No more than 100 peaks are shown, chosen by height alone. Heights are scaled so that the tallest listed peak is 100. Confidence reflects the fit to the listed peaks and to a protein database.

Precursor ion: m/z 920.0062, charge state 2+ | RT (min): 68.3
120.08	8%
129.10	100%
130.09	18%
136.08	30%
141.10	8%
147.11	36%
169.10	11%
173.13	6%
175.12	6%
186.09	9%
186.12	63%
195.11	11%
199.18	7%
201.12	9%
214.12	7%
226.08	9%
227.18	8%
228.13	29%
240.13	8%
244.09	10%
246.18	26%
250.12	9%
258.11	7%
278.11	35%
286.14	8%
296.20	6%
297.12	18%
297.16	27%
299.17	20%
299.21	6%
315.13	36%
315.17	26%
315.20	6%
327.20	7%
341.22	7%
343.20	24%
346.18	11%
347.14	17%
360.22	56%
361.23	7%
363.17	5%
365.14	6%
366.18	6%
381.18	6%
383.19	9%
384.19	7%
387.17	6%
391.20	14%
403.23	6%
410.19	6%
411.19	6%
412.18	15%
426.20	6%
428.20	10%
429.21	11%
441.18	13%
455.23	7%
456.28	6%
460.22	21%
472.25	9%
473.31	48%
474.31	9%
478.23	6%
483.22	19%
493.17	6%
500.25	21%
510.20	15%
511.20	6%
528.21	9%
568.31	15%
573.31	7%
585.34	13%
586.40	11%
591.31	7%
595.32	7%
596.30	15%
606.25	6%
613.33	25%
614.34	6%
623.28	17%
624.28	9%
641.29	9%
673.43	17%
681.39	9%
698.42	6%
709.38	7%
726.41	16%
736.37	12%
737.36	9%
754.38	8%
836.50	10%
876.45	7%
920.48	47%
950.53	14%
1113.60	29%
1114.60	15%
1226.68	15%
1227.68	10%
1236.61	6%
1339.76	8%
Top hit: GKENALIYNYSIINVK
Reliability: confident
Other contenders: none close
PTMs: none
Chemical formula: C84H135N21O25
Theoretical neutral mass: 1837.9938 Da
Precursor error: +2.2 ppm
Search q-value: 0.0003
Observed mass: 1837.998 Da
Order not fixed by the main ion series: G1-K2, N9-Y10, S11-I12
Fragment assignments: 129.10 = y1-H2O; 130.09 = y1-NH3; 136.08 = immonium Y; 147.11 = y1; 169.10 = b2-NH3; 173.13 = internal-SI-CO; 186.09 = internal-NA; 186.12 = b2; 199.18 = internal-LI-CO; 201.12 = internal-SI; 214.12 = internal-NV; 226.08 = internal-EN-H2O; 227.18 = internal-LI; 228.13 = internal-IN; 244.09 = internal-EN; 246.18 = y2; 250.12 = internal-YN-CO; 278.11 = internal-YN; 297.12 = internal-ENA-H2O; 297.16 = b3-H2O; 299.17 = internal-NAL; 315.13 = internal-ENA; 315.17 = b3; 327.20 = internal-INV; 341.22 = internal-IIN; 343.20 = y3-NH3; 347.14 = internal-NYS-H2O; 360.22 = y3; 361.23 = y3 isotope; 365.14 = internal-NYS; 391.20 = internal-IYN; 412.18 = b4-NH3; 429.21 = b4; 441.18 = internal-YNY; 456.28 = y4-NH3; 472.25 = a5; 473.31 = y4; 474.31 = y4 isotope; 478.23 = internal-NYSI; 483.22 = b5-NH3; 500.25 = b5; 528.21 = internal-YNYS; 585.34 = a6; 595.32 = b6-H2O; 596.30 = b6-NH3; 613.33 = b6; 614.34 = b6 isotope; 673.43 = y6; 698.42 = a7; 726.41 = b7; 950.53 = y8; 1113.60 = y9; 1114.60 = y9 isotope; 1226.68 = y10; 1227.68 = y10 isotope; 1339.76 = y11

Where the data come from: The sample derives from Treponema denticola ATCC 35405. Label-free proteomics of Treponema denticola outer membrane vesicles and cellular fractions to localise outer membrane proteins and lipoproteins. Whole cell samples are compared with other fractions across replicates. Sample details: strain: ATCC 35405. Enzyme: trypsin. Recorded with HCD fragmentation (instrument: Q Exactive).